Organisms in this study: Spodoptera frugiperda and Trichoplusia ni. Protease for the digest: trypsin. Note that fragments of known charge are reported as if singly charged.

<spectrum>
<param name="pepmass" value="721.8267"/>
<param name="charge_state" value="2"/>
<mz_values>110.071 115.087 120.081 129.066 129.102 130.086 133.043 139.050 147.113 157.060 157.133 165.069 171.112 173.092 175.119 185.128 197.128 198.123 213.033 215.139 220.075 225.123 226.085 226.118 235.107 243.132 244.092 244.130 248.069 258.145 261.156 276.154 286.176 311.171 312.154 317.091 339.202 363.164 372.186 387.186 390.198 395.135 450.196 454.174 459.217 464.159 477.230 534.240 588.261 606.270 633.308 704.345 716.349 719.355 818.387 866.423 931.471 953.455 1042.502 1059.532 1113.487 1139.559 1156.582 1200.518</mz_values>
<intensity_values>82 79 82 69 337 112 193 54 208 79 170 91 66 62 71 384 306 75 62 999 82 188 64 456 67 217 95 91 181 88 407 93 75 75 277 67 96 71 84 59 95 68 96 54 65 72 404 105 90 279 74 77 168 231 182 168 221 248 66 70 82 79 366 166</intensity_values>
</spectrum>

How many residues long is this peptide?
The peptide has 12 residues.

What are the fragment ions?
- y1 +K, 147.11
- y2 +N, 261.16
- y3 +E, 390.20
- y4 +S, 477.23
- y5 +E, 606.27
- y6 +I, 719.36
- y7 +F, 866.42
- y8 +S, 953.46
- y9 +C[+57.0215], 1113.49
- y10 +S, 1200.52
- b2 +EL, 243.13
- y1-H2O, 129.10
- y1-NH3, 130.09
- y2-NH3, 244.13
- y3-H2O, 372.19
- y4-H2O, 459.22
- y5-H2O, 588.26
- b2-H2O, 225.12
- b3-H2O, 312.15
- a2, 215.14
- SC[+57.0215]-CO internal, 220.08
- SF internal, 235.11
- EN internal, 244.09
- SC[+57.0215] internal, 248.07
- C[+57.0215]SF internal, 395.14
- imm F, 120.08
- imm C(cam), 133.04

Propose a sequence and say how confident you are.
{"ELSC[+57.0215]SFIESENK": "firm"}